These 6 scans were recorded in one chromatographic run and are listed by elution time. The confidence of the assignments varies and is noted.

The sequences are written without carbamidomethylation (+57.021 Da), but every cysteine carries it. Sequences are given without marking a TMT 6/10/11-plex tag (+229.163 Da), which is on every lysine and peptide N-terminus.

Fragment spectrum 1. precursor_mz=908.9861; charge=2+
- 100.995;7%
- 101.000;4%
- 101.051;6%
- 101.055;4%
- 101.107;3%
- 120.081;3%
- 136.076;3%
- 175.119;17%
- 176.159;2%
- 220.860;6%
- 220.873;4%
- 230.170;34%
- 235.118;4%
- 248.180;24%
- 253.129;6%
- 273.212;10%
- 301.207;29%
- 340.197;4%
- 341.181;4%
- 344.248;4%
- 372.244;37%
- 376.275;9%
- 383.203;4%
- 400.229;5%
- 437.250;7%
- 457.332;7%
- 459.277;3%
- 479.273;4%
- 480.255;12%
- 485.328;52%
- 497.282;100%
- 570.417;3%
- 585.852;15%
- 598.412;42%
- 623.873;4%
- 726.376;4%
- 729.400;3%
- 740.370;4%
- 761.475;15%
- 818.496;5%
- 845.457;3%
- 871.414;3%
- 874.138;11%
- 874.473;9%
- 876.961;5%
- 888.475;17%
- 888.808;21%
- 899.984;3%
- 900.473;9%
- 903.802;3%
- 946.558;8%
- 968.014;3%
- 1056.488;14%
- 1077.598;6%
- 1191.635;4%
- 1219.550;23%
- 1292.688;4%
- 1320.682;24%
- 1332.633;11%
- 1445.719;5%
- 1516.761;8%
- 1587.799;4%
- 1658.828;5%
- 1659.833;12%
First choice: AALIYGQMNEPPGAR 99%
Ions assigned:
ion	m/z
y5	497.282
b3	485.328
b4	598.412
b2	372.244
whole tag	230.170
b1	301.207
b10	1320.682
y11	1219.550
y1	175.119
b5	761.475
y10	1056.488
y5-NH3	480.255
y12	1332.633
a1	273.212
prec-NH3^2	900.473
y14	1516.761
b7	946.558
a3	457.332
b8	1077.598
y4	400.229
y13	1445.719
b6	818.496
y7	740.370
y4-NH3	383.203
a10	1292.688
b9	1191.635
a2	344.248
prec-H2O^2	899.984
a4	570.417
y8	871.414
imm(Y)	136.076

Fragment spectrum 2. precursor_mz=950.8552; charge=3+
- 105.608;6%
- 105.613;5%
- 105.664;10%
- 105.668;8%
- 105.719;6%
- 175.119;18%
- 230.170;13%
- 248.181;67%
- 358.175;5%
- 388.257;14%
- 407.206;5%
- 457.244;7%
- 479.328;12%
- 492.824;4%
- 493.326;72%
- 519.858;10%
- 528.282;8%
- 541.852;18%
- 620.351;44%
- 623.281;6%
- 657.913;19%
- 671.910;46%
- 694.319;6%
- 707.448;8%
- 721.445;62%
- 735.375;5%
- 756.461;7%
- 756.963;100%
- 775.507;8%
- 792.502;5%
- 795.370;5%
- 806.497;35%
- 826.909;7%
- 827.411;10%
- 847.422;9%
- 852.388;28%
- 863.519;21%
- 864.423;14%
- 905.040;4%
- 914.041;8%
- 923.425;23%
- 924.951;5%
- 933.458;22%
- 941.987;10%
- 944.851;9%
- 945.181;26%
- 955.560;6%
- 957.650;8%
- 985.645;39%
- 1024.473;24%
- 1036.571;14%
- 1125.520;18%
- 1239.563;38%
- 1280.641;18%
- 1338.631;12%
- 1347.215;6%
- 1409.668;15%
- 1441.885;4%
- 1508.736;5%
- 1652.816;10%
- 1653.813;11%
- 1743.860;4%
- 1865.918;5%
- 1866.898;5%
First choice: STKPLPPYVAVNTTAGTASEMTR 99%
Ions assigned:
ion	m/z
b10^2	756.963
b5^2	493.326
b9^2	721.445
b8^2	671.910
b5	985.645
y12	1239.563
b11^2	806.497
y8	852.388
prec-NH3^3	945.181
y10	1024.473
y9	923.425
y18^2	933.458
b12^2	863.519
b6^2	541.852
y1	175.119
y11	1125.520
y14	1409.668
b3^2	388.257
whole tag	230.170
y13	1338.631
prec-H2O^3	944.851
b3	775.507
b13^2	914.041
internal PPYVA	528.282
a5	957.650
internal PPYV	457.244
b14-H2O^2	955.560
y6	694.319
y5	623.281
y18	1865.918
y3	407.206
internal PPY	358.175
y18-NH3^2	924.951
y15	1508.736
y7	795.370
b13-H2O^2	905.040
b9	1441.885

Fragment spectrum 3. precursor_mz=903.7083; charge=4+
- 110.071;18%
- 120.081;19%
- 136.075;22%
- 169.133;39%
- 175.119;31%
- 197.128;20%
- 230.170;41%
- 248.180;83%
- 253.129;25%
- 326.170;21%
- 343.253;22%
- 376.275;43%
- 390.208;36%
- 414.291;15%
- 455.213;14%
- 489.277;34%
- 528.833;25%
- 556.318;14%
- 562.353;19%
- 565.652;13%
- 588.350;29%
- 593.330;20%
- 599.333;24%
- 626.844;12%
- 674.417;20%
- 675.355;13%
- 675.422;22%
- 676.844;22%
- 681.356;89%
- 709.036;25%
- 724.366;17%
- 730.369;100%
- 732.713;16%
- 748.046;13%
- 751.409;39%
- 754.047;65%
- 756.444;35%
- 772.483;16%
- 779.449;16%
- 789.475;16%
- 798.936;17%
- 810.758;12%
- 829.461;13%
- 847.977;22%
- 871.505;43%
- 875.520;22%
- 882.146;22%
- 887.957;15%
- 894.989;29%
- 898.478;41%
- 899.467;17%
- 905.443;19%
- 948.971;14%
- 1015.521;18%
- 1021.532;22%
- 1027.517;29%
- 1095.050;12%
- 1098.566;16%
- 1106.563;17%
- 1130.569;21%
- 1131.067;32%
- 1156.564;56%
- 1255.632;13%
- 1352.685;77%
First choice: TGEALGAGEICLNSIDADGTKDGYELNLTR 25%; or DFKAEAEAAYLDRLAEETDGDVPLMLDR 5%
More than one sequence is compatible with the scan.
Ions assigned (first sequence):
ion	m/z
b23^2	1352.685
whole tag	230.170
y1	175.119
imm(Y)	136.075
b9	1015.521
prec-NH3^4	899.467
y15^2	948.971
b7	829.461

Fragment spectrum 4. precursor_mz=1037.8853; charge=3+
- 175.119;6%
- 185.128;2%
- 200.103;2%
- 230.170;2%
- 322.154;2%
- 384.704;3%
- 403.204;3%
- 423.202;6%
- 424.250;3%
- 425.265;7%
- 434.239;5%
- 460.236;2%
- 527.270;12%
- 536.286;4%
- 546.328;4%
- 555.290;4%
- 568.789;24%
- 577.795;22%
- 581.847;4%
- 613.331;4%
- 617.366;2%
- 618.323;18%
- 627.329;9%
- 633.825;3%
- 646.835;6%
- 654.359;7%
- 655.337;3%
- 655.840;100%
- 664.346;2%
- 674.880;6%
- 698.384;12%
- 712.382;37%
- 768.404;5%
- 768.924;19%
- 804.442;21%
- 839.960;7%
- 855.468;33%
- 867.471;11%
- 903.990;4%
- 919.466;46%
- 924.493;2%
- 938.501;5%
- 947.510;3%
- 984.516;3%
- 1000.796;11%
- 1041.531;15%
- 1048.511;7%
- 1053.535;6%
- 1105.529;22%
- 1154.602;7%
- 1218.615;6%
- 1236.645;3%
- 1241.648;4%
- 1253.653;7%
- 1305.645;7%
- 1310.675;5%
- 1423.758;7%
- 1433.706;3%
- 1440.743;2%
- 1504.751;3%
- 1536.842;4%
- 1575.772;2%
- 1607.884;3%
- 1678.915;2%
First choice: GHMVNVGETVGIIAAQSIGEPGTQLTM(ox)R 90%
Ions assigned:
ion	m/z
b11^2	655.840
y8	919.466
b12^2	712.382
y8-CH4SO	855.468
b9-H2O^2	568.789
y10	1105.529
b9^2	577.795
b14^2	804.442
b13^2	768.924
b10-H2O^2	618.323
y10-CH4SO	1041.531
b8^2	527.270
b6	867.471
b10^2	627.329
b4	654.359
b15^2	839.960
y9	1048.511
b12	1423.758
b10	1253.653
y12	1305.645
b8	1053.535
b11-H2O^2	646.835
y11	1218.615
y3	423.202
y1	175.119
b6^2	434.239
b5	768.404
b11	1310.675
b17-H2O^2	938.501
y12-CH4SO	1241.648
y4	536.286
b16^2	903.990
b3	555.290
b13	1536.842
y9-CH4SO	984.516
b14	1607.884
y14	1504.751
b5^2	384.704
b2	424.250
b17^2	947.510
y13	1433.706
internal IA	185.128
b7	924.493
y8^2	460.236
y5	664.346
internal AQ	200.103
whole tag	230.170
y14-CH4SO	1440.743
y15	1575.772
y2	322.154
b15	1678.915

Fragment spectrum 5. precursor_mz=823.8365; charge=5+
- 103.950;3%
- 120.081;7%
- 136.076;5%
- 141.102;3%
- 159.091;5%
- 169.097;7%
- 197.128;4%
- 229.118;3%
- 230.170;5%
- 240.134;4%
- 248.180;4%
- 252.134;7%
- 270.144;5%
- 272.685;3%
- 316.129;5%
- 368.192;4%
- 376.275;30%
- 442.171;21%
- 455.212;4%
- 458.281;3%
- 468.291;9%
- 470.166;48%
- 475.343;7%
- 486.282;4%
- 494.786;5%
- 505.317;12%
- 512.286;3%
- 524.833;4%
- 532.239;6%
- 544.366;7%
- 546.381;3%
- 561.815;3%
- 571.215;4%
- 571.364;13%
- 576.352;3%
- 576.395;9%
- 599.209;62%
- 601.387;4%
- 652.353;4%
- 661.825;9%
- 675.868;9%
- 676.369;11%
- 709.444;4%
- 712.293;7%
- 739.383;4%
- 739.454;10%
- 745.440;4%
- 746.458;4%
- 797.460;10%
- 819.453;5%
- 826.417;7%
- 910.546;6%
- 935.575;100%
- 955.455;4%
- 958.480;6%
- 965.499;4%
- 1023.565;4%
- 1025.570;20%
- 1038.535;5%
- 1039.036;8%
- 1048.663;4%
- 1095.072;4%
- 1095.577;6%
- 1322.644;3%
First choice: VELPEIDPATFDLTPKPAAEEAPAAQESSM(ox)EK 90%
Ions assigned:
ion	m/z
y1	376.275
b7	1025.570
b3	571.364
y2	505.317
b5	797.460
y10^2	661.825
imm(F)	120.081
internal PAT-H2O	252.134
y5	826.417
b6	910.546
internal PATFD	532.239
whole tag	230.170
internal PAT	270.144
internal PAA	240.134
y3	652.353
internal PEID	455.212
y6	955.455
y4	739.383
internal PAAQ	368.192
b2	458.281
y10	1322.644

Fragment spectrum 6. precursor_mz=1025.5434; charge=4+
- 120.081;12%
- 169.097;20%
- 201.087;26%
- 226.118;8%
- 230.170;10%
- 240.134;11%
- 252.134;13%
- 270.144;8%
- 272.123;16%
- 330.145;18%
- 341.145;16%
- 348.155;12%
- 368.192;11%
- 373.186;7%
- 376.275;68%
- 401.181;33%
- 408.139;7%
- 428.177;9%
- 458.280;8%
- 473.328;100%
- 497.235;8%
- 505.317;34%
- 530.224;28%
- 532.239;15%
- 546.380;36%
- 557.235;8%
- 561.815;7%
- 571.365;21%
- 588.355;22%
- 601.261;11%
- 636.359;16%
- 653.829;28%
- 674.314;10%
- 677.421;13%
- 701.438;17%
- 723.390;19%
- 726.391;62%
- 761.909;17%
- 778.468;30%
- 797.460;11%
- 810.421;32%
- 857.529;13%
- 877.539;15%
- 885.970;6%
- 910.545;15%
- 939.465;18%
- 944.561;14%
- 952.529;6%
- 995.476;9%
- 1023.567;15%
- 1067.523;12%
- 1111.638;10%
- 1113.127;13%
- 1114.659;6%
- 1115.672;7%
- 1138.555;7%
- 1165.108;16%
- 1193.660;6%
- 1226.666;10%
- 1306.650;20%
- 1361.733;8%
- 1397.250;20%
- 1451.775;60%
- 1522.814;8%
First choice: VELPEIDPATFDLTPKPAAEEAPAAQESSMEK 99%
Ions assigned:
ion	m/z
y1	376.275
y2	505.317
y5	810.421
y10^2	653.829
b3	571.365
b22^2	1397.250
y10	1306.650
y4	723.390
y6	939.465
y3	636.359
internal AAE	272.123
y18^2	1165.108
b6	910.545
internal PATFD	532.239
internal PAT-H2O	252.134
b16^2	1113.127
imm(F)	120.081
y7	1067.523
internal PAAQ	368.192
internal PAA	240.134
b5	797.460
whole tag	230.170
internal PAAQE	497.235
b21^2	1361.733
b2	458.280
internal PAT	270.144
y8	1138.555
b9	1193.660

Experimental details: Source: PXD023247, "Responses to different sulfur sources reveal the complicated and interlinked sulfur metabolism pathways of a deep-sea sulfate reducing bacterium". Sample from Oceanidesulfovibrio marinus. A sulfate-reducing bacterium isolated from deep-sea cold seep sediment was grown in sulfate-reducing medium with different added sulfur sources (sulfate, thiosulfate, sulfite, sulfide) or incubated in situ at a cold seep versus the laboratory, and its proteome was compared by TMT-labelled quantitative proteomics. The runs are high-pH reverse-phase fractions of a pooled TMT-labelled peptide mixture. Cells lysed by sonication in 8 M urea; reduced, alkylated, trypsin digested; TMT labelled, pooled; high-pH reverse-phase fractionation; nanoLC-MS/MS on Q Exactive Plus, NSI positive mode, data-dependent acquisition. Sample details: run type: fraction series; strain: CS1; material: cells. Protease used: trypsin. The spectra come from Q Exactive Plus, and fragmentation was by HCD.